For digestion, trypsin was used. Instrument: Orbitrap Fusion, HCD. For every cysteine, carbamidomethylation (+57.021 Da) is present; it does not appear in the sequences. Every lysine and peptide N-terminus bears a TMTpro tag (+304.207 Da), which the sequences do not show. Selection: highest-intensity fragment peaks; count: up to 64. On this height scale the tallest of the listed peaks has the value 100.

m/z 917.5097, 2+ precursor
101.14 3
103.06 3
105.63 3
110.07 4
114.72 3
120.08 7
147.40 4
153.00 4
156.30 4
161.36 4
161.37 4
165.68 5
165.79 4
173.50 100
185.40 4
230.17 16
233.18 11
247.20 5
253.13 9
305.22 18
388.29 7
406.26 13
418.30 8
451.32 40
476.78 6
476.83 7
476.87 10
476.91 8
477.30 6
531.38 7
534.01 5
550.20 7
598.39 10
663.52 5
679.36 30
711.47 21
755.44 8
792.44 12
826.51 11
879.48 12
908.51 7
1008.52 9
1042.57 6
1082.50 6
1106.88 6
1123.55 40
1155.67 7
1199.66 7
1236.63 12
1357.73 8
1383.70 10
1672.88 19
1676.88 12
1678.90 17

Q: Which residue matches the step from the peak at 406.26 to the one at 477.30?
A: Difference 71.04, in line with alanine (A) (residue mass 71.04).

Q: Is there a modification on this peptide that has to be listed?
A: No, nothing to report.

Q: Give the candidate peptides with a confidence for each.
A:
- TASDLSEDLFK, 99%

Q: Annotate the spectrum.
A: 1123.55 b8, 451.32 y1, 679.36 b4, 711.47 y3, 305.22 tag ion, 406.26 b1, 879.48 b6, 792.44 b5, 1236.63 b9, 826.51 y4, 1383.70 b10, 598.39 y2, 1008.52 b7, 1357.73 y9, 908.51 p-H2O(2+), 1155.67 y7, 120.08 imm(F), 477.30 b2, 1042.57 y6

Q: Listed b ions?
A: b1, b2, b4, b5, b6, b7, b8, b9 and b10.

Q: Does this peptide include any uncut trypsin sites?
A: No missed cleavages.

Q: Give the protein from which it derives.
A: RNA polymerase-associated protein RTF1 homolog (Rtf1, A2AQ19), residues 655 to 665.